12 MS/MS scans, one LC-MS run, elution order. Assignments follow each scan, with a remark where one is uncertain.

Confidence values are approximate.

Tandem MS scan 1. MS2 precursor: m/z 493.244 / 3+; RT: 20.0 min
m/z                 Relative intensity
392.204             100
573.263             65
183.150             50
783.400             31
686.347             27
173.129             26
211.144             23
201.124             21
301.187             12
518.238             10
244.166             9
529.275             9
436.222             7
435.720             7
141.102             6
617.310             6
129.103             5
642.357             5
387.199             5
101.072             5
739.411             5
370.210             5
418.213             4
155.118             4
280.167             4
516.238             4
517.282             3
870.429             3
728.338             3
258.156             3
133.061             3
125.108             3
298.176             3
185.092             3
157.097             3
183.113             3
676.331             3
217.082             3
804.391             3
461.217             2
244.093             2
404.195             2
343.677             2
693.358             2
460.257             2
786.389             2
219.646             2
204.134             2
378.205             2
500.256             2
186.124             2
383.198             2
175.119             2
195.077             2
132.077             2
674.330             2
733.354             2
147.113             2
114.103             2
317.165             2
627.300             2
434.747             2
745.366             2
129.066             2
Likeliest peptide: (cam)-KMTVTDQVNC(cam)PK (doubtful, 25%); alternatively K(cam)MTVTDQVNC(cam)PK (doubtful, 10%)
The peaks do not settle the modification site.
Precursor neutral mass: 1476.710 Da
Peak identities for the first candidate: imm Q = 101.072, y1-H2O+ = 129.103, y1+ = 147.113, b1+ = 186.124, y2+ = 244.166, b2+ = 317.165, y3+ = 404.195, b3+ = 418.213, b4-NH3+ = 500.256, b4+ = 517.282, y4+ = 518.238, y5+ = 617.310, y6-NH3+ = 728.338, b6+ = 733.354, y6+ = 745.366

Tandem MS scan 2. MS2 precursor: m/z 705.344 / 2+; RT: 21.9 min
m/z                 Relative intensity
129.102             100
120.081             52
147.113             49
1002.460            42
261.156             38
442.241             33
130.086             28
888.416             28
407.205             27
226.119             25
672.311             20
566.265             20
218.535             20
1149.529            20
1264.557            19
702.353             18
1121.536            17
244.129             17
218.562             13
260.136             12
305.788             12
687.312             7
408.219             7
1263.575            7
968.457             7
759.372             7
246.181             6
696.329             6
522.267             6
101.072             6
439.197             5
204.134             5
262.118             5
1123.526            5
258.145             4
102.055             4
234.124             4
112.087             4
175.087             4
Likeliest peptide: (cam)-RVEPYGENFNK (tentative, 40%); alternatively RVE(cam)PYGENFNK (doubtful, 30%)
The peaks do not settle the modification site.
Precursor neutral mass: 1408.673 Da
Peak identities for the first candidate: imm E = 102.055, imm R-NH3 = 112.087, imm F = 120.081, y1-H2O+ = 129.102, y1-NH3+ = 130.086, y1+ = 147.113, NF-CO internal = 234.124, y2-NH3+ = 244.129, y2+ = 261.156, NF internal = 262.118, y3+ = 408.219, b3+ = 442.241, y4+ = 522.267, b9-H2O++ = 566.265, prec-H2O++ = 696.329, b5+ = 702.353, b6+ = 759.372, b7+ = 888.416, y8+ = 968.457, b8+ = 1002.460, a9+ = 1121.536, b9+ = 1149.529, b10+ = 1263.575

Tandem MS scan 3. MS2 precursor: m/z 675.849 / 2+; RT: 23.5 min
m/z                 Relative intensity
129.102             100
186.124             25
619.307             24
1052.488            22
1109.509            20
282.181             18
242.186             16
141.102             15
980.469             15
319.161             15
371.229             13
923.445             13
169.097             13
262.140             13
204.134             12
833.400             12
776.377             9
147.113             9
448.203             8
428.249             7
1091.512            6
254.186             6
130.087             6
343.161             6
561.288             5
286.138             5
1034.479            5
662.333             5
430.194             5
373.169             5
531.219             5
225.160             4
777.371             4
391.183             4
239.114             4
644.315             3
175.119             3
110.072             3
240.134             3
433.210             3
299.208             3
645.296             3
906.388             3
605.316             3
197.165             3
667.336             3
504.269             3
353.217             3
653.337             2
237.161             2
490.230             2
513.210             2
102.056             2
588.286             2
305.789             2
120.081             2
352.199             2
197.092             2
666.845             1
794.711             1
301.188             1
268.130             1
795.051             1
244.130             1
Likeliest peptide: LKEFGNTLE(cam)DK (leaning, 65%); alternatively LKEFGNTLED(cam)K (doubtful, 5%)
The peaks do not settle the modification site.
Precursor neutral mass: 1349.683 Da
Peak identities for the first candidate: imm E = 102.056, imm F = 120.081, y1-H2O+ = 129.102, y1-NH3+ = 130.087, y1+ = 147.113, b2-NH3+ = 225.160, b2+ = 242.186, y2-H2O+ = 244.130, y2+ = 262.140, b3-H2O+ = 353.217, b3+ = 371.229, y3-H2O+ = 430.194, y3+ = 448.203, y4+ = 561.288, y10++ = 619.307, y5+ = 662.333, prec-H2O++ = 666.845, prec-NH3++ = 667.336, y6+ = 776.377, y7+ = 833.400, y8+ = 980.469, y9+ = 1109.509

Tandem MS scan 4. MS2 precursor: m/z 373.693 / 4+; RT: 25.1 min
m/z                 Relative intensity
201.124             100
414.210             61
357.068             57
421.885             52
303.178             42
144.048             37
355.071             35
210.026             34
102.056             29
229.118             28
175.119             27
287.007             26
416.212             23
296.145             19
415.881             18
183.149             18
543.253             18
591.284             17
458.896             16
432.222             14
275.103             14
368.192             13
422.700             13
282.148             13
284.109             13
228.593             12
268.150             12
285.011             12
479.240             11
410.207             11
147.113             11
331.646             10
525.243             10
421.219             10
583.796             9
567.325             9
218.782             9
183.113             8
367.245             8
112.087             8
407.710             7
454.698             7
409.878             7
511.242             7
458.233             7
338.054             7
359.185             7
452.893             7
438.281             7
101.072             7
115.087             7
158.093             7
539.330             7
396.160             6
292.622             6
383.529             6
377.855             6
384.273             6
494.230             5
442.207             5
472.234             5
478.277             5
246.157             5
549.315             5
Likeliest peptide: VEPLRAELQEGAR with an aluminium ion in place of three protons (+23.958 Da) (unlocalised) (fairly confident, 90%)
Protein match: Apolipoprotein A-I (APOA1, P02647)
Species: Homo sapiens
Precursor neutral mass: 1490.743 Da
Peak identities: imm Q = 101.072, imm E = 102.056, imm R-NH3 = 112.087, y1-NH3+ = 158.093, y1+ = 175.119, a2+ = 201.124, b2+ = 229.118, y2+ = 246.157, y3+ = 303.178, PLR internal = 367.245, b7++ = 410.207, y4-H2O+ = 414.210, y11+++ = 421.885, y4+ = 432.222, PLRA internal = 438.281, b8-NH3++ = 458.233, LRAE(al) internal = 494.230, y5-NH3+ = 543.253, y10++ = 583.796, PLRAE(al) internal = 591.284

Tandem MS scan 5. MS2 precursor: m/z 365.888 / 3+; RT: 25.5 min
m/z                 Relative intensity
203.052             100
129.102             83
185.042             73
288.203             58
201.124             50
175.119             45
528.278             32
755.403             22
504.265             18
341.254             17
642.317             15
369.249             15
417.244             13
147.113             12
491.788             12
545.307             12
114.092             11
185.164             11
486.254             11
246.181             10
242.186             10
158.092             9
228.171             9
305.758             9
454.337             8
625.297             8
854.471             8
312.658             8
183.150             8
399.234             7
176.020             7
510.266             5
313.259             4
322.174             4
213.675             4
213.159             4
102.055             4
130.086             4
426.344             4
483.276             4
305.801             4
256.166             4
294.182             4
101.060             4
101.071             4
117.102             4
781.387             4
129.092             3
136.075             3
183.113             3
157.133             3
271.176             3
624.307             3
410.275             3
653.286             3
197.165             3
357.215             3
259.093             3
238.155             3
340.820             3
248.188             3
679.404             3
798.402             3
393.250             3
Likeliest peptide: IKVLN(-nh3)QELR (tentative, 45%); alternatively IKVLNQ(-nh3)ELR (doubtful, 30%)
The peaks do not settle the modification site.
Precursor neutral mass: 1094.642 Da
Peak identities for the first candidate: imm Q = 101.071, imm E = 102.055, y1-NH3+ = 158.092, y1+ = 175.119, b2+ = 242.186, y2-NH3+ = 271.176, y2+ = 288.203, y5-H2O++ = 312.658, a3+ = 313.259, b3+ = 341.254, y3-H2O+ = 399.234, y3+ = 417.244, a4+ = 426.344, b4+ = 454.337, y8-NH3++ = 483.276, y8++ = 491.788, y4-NH3+ = 528.278, y4+ = 545.307, y5-H2O+ = 624.307, y5-NH3+ = 625.297, y5+ = 642.317, y6+ = 755.403, y7+ = 854.471

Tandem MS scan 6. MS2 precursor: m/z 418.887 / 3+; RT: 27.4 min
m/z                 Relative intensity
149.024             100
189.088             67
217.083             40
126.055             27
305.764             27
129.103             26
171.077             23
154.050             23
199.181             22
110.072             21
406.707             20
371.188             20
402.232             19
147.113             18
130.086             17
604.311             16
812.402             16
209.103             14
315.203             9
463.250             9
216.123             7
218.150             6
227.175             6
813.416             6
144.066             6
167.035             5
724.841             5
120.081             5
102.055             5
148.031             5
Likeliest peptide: SEILAHW(ox)SPAK (leaning, 75%)
Precursor neutral mass: 1253.639 Da
Peak identities: imm E = 102.055, imm H = 110.072, y1-H2O+ = 129.103, y1-NH3+ = 130.086, y1+ = 147.113, a2+ = 189.088, IL-CO internal = 199.181, AH internal = 209.103, b2+ = 217.083, y2+ = 218.150, IL internal = 227.175, y3+ = 315.203, y6++ = 371.188, y4+ = 402.232, y7++ = 406.707, y8++ = 463.250, y5+ = 604.311, y7+ = 812.402

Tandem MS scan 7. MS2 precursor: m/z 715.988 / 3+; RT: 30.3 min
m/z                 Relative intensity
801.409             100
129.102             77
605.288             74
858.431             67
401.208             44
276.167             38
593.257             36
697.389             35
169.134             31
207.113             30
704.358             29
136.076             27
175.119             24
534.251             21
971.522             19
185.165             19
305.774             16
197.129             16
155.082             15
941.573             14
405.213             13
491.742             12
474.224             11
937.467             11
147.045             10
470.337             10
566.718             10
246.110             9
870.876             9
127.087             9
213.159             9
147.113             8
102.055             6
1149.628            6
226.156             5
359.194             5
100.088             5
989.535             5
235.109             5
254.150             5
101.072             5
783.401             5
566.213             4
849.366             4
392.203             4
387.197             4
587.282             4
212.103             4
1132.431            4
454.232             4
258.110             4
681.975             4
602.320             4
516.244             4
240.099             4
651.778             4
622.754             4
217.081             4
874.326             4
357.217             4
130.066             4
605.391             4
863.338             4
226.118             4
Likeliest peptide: AYKSELEEQLTPVAEETR plus an iron(III) ion in place of three protons (+52.911 Da), site not determined (fairly confident, 90%)
Protein match: Apolipoprotein E (APOE, P02649)
Species: Homo sapiens
Precursor neutral mass: 2144.942 Da
Peak identities: imm Q = 101.072, imm E = 102.055, imm Y = 136.076, PV-CO internal = 169.134, y1+ = 175.119, PV internal = 197.129, a2+ = 207.113, b2+ = 235.109, EQ-H2O internal = 240.099, EQ internal = 258.110, y2+ = 276.167, y3-H2O+ = 387.197, y7-H2O++ = 392.203, y7++ = 401.208, y3+ = 405.213, y4-H2O+ = 516.244, y4+ = 534.251, b9++ = 566.213, y5-H2O+ = 587.282, y5+ = 605.288, b10++ = 622.754, y6+ = 704.358, y7-H2O+ = 783.401, y7+ = 801.409, b7+ = 874.326

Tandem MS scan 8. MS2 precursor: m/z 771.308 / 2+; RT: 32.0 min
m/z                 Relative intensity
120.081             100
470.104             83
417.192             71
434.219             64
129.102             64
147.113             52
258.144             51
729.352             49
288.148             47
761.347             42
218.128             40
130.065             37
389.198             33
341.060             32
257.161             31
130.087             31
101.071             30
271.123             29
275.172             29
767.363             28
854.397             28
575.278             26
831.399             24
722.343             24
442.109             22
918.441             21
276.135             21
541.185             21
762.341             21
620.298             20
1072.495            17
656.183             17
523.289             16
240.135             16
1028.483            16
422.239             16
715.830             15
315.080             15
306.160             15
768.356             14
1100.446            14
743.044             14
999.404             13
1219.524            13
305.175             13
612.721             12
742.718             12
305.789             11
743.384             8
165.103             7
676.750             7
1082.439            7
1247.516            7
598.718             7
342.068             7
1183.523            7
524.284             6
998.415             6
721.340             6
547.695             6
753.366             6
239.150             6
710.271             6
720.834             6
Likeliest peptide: MREWFSETFQK, carrying an iron(III) ion in place of three protons (+52.911 Da) at an undetermined site (fairly confident, 90%)
Protein match: Apolipoprotein C-I (APOC1, P02654)
Species: Homo sapiens
Precursor neutral mass: 1540.601 Da
Peak identities: imm Q = 101.071, imm F = 120.081, y1-H2O+ = 129.102, y1-NH3+ = 130.087, y1+ = 147.113, y2-H2O+ = 257.161, y2-NH3+ = 258.144, b2-NH3+ = 271.123, y2+ = 275.172, b2+ = 288.148, y3+ = 422.239, a3+ = 442.109, b3+ = 470.104, y4+ = 523.289, b4+ = 656.183, y6-NH3+ = 722.343

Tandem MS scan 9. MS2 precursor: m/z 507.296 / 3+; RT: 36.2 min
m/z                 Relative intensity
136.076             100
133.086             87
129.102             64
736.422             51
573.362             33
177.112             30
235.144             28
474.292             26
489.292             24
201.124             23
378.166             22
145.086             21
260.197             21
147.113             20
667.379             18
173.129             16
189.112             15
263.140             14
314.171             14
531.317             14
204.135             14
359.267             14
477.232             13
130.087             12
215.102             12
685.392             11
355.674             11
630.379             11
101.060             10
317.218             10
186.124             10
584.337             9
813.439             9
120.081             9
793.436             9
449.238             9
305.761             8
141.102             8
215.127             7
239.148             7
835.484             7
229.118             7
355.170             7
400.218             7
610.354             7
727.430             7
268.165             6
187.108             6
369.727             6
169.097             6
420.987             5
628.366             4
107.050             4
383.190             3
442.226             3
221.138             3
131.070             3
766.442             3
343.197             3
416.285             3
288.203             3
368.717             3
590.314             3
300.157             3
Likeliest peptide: (cam)-VKDLATVYVDVLK (tentative, 50%); alternatively VK(cam)DLATVYVDVLK (doubtful, 20%)
The peaks do not settle the modification site.
Precursor neutral mass: 1518.866 Da
Peak identities for the first candidate: a1+ = 129.102, y1-NH3+ = 130.087, imm Y = 136.076, y1+ = 147.113, TV-CO internal = 173.129, VD-CO internal = 187.108, TV internal = 201.124, VD internal = 215.102, DL internal = 229.118, VY-CO internal = 235.144, y2+ = 260.197, VY internal = 263.140, b2-NH3+ = 268.165, DLA internal = 300.157, VDV internal = 314.171, b6++ = 343.197, y3+ = 359.267, y6++ = 368.717, YVD internal = 378.166, b3-NH3+ = 383.190, b3+ = 400.218, y4+ = 474.292, VYVD internal = 477.232, y5+ = 573.362, b5+ = 584.337, b6-H2O+ = 667.379, b6+ = 685.392, y6+ = 736.422, b7-H2O+ = 766.442, y7+ = 835.484

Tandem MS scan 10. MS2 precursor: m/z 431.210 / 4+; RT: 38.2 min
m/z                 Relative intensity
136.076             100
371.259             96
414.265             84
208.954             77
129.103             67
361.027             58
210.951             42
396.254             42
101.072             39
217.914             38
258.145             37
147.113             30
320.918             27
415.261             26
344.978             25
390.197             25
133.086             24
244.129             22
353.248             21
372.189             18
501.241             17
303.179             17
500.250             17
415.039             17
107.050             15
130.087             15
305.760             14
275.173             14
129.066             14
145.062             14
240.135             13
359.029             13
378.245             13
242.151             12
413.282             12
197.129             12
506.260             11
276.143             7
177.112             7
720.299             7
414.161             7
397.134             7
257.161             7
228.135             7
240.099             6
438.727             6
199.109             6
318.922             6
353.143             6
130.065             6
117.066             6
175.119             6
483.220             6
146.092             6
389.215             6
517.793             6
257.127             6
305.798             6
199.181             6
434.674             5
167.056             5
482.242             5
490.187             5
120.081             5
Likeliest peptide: SGVQQLIQYYQDQK with an aluminium ion in place of three protons (+23.958 Da); the site is not settled (fairly confident, 90%)
Protein match: Apolipoprotein F (APOF, Q13790)
Species: Homo sapiens
Precursor neutral mass: 1720.811 Da
Peak identities: imm Q = 101.072, a2+ = 117.066, y1-H2O+ = 129.103, y1-NH3+ = 130.087, imm Y = 136.076, b2+ = 145.062, y1+ = 147.113, b3+ = 244.129, y2-H2O+ = 257.161, y2-NH3+ = 258.145, y2+ = 275.173, y5++ = 353.143, b4+ = 372.189, y3-NH3+ = 397.134, y3+ = 414.161, y6++ = 434.674, b5-H2O+ = 482.242, b5-NH3+ = 483.220, y7-NH3++ = 490.187, b5+ = 500.250

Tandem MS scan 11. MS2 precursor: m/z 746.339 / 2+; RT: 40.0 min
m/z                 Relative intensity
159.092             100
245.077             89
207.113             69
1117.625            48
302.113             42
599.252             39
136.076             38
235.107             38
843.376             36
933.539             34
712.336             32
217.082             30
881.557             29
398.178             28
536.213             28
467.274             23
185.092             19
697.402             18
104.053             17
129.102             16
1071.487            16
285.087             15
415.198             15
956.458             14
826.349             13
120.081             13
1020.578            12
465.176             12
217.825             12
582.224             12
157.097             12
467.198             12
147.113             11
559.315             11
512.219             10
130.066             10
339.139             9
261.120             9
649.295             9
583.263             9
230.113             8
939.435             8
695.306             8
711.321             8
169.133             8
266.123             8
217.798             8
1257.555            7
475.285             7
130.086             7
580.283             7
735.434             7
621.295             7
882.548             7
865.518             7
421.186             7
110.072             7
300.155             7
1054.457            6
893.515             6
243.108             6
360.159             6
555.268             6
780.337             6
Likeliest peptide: AYWDIMISNHQN (confident, 99%)
Matched intensity: 56%
Protein match: Serum amyloid A-4 protein (SAA4, P35542)
Species: Homo sapiens
Precursor neutral mass: 1490.663 Da
Stretches of unproven order: A1-Y2, Q11-N12
Peak identities: imm M = 104.053, imm H = 110.072, imm Y = 136.076, imm W = 159.092, a2+ = 207.113, b2+ = 235.107, y2-H2O+ = 243.108, y2+ = 261.120, HQ internal = 266.123, WD internal = 302.113, SNH internal = 339.139, DIM internal = 360.159, y3+ = 398.178, WDI internal = 415.198, b3+ = 421.186, YWD internal = 465.176, SNHQ internal = 467.198, y4+ = 512.219, b4+ = 536.213, y5-NH3+ = 582.224, y5+ = 599.252, b5+ = 649.295, y6-NH3+ = 695.306, y6+ = 712.336, b6+ = 780.337, y7-NH3+ = 826.349, y7+ = 843.376, y8-NH3+ = 939.435, y8+ = 956.458, y9-NH3+ = 1054.457, y9+ = 1071.487

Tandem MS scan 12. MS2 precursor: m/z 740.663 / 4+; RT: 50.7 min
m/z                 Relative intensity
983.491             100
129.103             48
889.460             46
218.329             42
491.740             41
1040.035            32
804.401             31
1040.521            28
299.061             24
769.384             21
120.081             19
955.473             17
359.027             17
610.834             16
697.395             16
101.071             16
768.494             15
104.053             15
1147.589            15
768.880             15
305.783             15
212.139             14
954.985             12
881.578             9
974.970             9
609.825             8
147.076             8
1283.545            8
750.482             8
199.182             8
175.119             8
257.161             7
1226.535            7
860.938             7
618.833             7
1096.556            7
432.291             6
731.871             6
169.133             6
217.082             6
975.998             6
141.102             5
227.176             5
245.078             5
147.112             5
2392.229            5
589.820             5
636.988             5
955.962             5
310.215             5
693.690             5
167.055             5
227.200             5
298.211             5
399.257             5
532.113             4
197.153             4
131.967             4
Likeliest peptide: AK(cam)LIALTLLGMGLALFRNHQSSYQTR (doubtful, 30%); alternatively (cam)-AKLIALTLLGMGLALFRNHQSSYQTR (doubtful, 5%)
The peaks do not settle the modification site.
Precursor neutral mass: 2958.623 Da
Peak identities for the first candidate: imm Q = 101.071, imm M = 104.053, b2-H2O++ = 120.081, y1+ = 175.119, LI-CO internal = 199.182, LI internal = 227.176, b2+ = 257.161, LIA internal = 298.211, IALT internal = 399.257, b8-H2O++ = 432.291, y16+++ = 636.988, y18+++ = 693.690, b7-H2O+ = 750.482, b7+ = 768.494, y12++ = 768.880, y12++ M+1 = 769.384, y13++ = 804.401, y14++ = 860.938, b8+ = 881.578, y15++ = 889.460, y16++ = 954.985, y17-NH3++ = 974.970, y17++ = 983.491, y18++ = 1040.035, y19++ = 1096.556

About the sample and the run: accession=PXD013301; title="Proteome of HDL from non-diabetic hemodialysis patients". The sample is from Homo sapiens. The sample: material: HDL from plasma; clinical group: healthy control (potential kidney donor). Cleaved with trypsin. Measurements were performed with Q Exactive as the instrument.